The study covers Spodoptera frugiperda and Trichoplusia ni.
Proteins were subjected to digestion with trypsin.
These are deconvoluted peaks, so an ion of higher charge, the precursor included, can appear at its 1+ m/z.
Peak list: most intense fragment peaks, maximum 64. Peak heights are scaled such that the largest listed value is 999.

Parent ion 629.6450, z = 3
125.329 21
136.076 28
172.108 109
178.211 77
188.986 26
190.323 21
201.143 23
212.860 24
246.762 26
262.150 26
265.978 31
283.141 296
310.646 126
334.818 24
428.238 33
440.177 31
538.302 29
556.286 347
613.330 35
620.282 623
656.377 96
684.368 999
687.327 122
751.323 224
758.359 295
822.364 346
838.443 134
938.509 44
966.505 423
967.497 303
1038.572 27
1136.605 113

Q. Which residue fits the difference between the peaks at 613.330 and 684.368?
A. It works out to 71.038, which fits alanine (A) (residue mass 71.037).

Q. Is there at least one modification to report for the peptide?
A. The answer is yes: oxidation on M15.

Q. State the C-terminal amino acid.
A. R = arginine.

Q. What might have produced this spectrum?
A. {"DRVELAPGQVAMPNM[Oxidation]SR": "near certain"}

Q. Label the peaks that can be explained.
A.
m/z 262.150: y_2
m/z 283.141: PGQ internal
m/z 310.646: y_5++
m/z 556.286: y_5-CH4SO
m/z 613.330: b_5
m/z 620.282: y_5
m/z 656.377: a_6
m/z 684.368: b_6
m/z 687.327: y_6-CH4SO
m/z 751.323: y_6
m/z 758.359: y_7-CH4SO
m/z 822.364: y_7
m/z 838.443: b_8
m/z 938.509: a_9
m/z 966.505: b_9
m/z 1136.605: b_11

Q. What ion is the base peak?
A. For m/z 684.368, the assignment is b_6: the first 6 residues (DRVELA), charge 1+.